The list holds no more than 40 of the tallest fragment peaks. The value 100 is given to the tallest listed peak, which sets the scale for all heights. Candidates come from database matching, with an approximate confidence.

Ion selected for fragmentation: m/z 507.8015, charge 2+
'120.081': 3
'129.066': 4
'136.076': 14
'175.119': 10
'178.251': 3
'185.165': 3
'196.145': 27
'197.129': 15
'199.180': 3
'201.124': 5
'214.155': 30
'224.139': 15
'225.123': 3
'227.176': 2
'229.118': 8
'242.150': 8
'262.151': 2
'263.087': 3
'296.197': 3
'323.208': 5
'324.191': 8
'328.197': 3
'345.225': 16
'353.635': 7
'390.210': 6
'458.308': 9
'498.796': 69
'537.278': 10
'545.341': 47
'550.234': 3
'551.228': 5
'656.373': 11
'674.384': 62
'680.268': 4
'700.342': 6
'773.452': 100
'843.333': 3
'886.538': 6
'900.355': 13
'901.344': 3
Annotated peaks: y1 +R (175.119); y3 +GL (345.225); y4 +L (458.308); y5 +S (545.341); y6 +E (674.384); y7 +V (773.452); y8 +I (886.538); b2 +QI (242.150); y3-NH3 (328.197); y6-H2O (656.373); b2-H2O (224.139); b2-NH3 (225.123); b3-H2O (323.208); b3-NH3 (324.191); a2 (214.155); prec-H2O(2+) (498.796); internal SL (201.124); internal VE (229.118)
Possible sequences:
1) QIVESLGLR: confident
Mods: none | Chemical formula: C44H79N13O14 | Monoisotopic mass: 1013.5869 Da | Mass error: +1.5 ppm | Explained intensity: 74% | Bond coverage: 7 of 8 | Precursor neutral mass: 1013.588 Da

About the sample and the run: This one is from Moorella thermoacetica ATCC 39073. Experimental condition: strain: ATCC 39073. The proteins had been digested by trypsin. MS2 spectra: HCD, acquired on Orbitrap Fusion Lumos.